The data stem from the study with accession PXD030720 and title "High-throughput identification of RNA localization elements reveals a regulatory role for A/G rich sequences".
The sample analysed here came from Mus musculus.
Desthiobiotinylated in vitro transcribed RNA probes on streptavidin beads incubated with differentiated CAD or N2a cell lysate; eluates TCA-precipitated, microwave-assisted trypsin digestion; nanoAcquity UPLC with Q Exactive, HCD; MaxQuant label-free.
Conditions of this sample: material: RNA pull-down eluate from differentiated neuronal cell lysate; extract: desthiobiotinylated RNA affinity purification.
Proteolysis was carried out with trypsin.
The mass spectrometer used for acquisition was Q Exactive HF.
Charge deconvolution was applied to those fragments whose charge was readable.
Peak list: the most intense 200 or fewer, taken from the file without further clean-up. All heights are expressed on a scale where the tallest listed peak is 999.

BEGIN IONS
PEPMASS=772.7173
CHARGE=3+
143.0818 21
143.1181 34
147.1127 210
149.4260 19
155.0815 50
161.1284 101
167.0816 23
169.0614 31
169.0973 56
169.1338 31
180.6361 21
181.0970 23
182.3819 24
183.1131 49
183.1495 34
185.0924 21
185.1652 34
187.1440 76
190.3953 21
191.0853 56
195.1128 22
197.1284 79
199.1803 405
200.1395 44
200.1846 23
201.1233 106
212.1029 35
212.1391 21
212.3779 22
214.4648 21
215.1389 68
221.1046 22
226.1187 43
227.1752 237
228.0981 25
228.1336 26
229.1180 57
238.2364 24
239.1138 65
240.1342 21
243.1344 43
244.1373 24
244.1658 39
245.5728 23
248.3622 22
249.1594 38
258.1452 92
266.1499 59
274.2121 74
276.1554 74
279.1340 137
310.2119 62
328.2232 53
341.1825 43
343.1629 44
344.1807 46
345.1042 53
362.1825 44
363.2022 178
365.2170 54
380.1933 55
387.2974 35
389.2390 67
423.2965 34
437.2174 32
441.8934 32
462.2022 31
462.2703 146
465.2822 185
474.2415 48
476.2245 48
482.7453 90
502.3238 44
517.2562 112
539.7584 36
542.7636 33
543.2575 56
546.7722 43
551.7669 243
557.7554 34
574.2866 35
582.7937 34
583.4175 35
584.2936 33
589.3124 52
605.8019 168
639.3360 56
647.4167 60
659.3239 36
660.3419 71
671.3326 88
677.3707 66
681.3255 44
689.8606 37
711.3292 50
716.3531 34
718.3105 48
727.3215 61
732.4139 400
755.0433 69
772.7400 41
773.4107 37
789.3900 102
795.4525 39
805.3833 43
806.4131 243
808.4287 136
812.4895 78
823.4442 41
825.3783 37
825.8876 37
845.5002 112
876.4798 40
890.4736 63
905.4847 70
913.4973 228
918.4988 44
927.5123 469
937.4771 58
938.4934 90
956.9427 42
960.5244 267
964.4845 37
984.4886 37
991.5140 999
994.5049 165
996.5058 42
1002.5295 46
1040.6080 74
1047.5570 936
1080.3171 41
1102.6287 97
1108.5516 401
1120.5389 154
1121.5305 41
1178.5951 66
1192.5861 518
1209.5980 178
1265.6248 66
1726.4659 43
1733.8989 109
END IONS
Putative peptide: QVQHLAETGSSMSDLTELLEK
How sure: 0.99
Mods: none
Monoisotopic mass: 2315.1315 Da
Mass error: -0.6 ppm
Matched intensity: 27%
Bond coverage: 14 of 20
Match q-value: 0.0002
Residues whose order the peaks leave open: Q1-V2, Q3-A6, T8-G9, T16-E17
Peak annotations: 147.1127 = y1; 200.1395 = a2; 228.1336 = b2; 258.1452 = y2-H2O; 276.1554 = y2; 344.1807 = internal-LTE; 389.2390 = y3; 476.2245 = b4-NH3; 482.7453 = b9^2+; 502.3238 = y4; 517.2562 = b10-H2O^2+; 589.3124 = b5-NH3; 660.3419 = b6-NH3; 677.3707 = b6; 727.3215 = b14-H2O^2+; 732.4139 = y6; 789.3900 = b7-NH3; 806.4131 = b7; 845.5002 = y7; 960.5244 = y8; 964.4845 = b9; 1047.5570 = y9; 1120.5389 = b11-H2O; 1178.5951 = y10; 1265.6248 = y11